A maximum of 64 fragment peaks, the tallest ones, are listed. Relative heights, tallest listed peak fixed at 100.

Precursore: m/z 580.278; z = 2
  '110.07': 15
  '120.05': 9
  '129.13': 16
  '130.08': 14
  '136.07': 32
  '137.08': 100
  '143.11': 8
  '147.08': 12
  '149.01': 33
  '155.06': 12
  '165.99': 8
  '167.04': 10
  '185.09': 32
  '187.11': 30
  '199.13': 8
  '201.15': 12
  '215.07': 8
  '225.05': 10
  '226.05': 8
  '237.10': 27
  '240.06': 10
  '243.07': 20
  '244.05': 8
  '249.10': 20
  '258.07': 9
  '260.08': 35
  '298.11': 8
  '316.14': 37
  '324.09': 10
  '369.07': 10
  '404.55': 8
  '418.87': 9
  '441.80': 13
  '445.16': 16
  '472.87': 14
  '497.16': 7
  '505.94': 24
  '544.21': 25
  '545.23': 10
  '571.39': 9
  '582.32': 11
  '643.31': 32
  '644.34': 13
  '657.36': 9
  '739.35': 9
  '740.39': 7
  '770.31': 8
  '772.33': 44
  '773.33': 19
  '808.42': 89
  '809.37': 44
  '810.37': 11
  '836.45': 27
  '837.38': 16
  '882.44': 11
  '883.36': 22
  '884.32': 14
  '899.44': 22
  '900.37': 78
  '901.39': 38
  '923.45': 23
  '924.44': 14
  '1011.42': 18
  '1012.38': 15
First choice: MQQEVVEMR[Label:13C(6)15N(4)]
Assignment confidence: very high
Other candidates: n/a
Formula: C40[13C]6H80N10[15N]4O16S2; Protein: Targeting protein for Xklp2 (TPX2, Q9ULW0); Location: 221-229; Species: Homo sapiens; Neutral mass: 1158.541 Da
Ions assigned: 167.04 is y(1)-H2O, 185.09 is y(1), 243.07 is b(2)-NH3, 260.08 is b(2), 298.11 is y(2)-H2O, 316.14 is y(2), 445.16 is y(3), 544.21 is y(4), 545.23 is y(4)+i, 571.39 is prec-H2O²⁺, 643.31 is y(5), 644.34 is y(5)+i, 772.33 is y(6), 773.33 is y(6)+i, 882.44 is y(7)-H2O, 883.36 is y(7)-NH3, 884.32 is y(7)-NH3+i, 900.37 is y(7), 901.39 is y(7)+i, 1011.42 is y(8)-NH3, 1012.38 is y(8)-NH3+i

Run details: Organism: Homo sapiens. Data acquired on Orbitrap Fusion. Fragments were measured at unit resolution, so match them within 0.5 m/z.